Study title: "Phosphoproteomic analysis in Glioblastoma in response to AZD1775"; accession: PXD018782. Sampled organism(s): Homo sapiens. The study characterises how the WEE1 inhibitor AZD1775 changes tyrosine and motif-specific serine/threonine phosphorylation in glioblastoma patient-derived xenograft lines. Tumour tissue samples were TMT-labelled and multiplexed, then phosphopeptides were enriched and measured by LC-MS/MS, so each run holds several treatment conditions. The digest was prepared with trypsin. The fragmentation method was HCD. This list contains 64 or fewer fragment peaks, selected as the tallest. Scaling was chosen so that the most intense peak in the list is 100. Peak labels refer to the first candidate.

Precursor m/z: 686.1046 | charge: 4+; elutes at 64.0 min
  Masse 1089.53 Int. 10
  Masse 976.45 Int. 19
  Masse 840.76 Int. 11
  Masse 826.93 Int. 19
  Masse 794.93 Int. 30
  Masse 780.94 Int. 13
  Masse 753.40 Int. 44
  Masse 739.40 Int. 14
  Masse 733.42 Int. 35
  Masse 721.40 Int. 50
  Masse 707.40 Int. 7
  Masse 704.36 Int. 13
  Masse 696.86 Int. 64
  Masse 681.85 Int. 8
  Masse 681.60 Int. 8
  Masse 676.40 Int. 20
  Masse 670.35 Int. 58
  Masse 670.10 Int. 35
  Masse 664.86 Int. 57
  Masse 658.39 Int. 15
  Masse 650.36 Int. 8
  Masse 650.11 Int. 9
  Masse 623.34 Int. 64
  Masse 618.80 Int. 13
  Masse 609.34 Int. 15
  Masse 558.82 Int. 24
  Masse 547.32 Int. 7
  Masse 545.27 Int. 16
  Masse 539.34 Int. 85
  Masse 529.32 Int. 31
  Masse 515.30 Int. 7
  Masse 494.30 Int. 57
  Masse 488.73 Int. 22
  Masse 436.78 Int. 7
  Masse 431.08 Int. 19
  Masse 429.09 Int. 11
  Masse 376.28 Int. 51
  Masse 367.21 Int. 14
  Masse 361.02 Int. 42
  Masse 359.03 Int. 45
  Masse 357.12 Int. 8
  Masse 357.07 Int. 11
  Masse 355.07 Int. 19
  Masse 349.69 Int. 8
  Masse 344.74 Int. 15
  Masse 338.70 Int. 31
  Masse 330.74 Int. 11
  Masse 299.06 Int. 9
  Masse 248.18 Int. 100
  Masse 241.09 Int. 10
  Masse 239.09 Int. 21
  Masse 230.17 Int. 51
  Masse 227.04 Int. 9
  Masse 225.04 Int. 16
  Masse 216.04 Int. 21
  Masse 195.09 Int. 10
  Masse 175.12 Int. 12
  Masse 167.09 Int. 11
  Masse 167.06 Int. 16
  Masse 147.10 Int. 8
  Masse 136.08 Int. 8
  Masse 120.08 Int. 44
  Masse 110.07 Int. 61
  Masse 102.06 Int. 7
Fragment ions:
Imm-E: 102.06
Imm-H: 110.07
Imm-F: 120.08
Imm-Y: 136.08
GH-CO internal: 167.09
GH internal: 195.09
Imm-Y(ph): 216.04
whole tag: 230.17
y(3)²⁺: 338.70
b(2)²⁺: 344.74
IY(+79.97) internal: 357.12
y(4)²⁺: 367.21
y(1): 376.28
b(4)²⁺: 436.78
y(5)²⁺: 488.73
b(5)²⁺: 494.30
y(2): 539.34
y(6)²⁺: 545.27
b(6)²⁺: 558.82
y(7)²⁺: 618.80
b(7)²⁺: 623.34
y(3)-H2O: 658.39
prec-CH4SO⁴⁺: 670.10
prec-CH4SO⁴⁺+i: 670.35
y(3): 676.40
prec-H2O⁴⁺: 681.60
prec-NH3⁴⁺: 681.85
b(8)²⁺: 696.86
y(4): 733.42
b(9)²⁺: 753.40
b(10)²⁺: 826.93
y(5): 976.45
y(6): 1089.53
Proposed sequence: (+229.16)-TK(+229.16)PSDEEM(+15.99)LFIY(+79.97)GHYK(+229.16)
Match confidence: 99%
Competing matches: -
Modified residues: a TMT 6/10/11-plex tag on the N-terminus, a TMT 6/10/11-plex tag on K2, oxidation on M8, phosphorylation on Y12 and a TMT 6/10/11-plex tag on K16
Elemental formula: C114[13C]12H193N23[15N]3O37PS
Monoisotopic mass: 2740.3792 Da
Mass error: +3.7 ppm
Intensity explained: 60%
Bond coverage: 13 of 15
Source protein: Acyl-CoA-binding protein (DBI, P07108)
Residues: 18-33
Taxon: Homo sapiens
Neutral mass: 2740.389 Da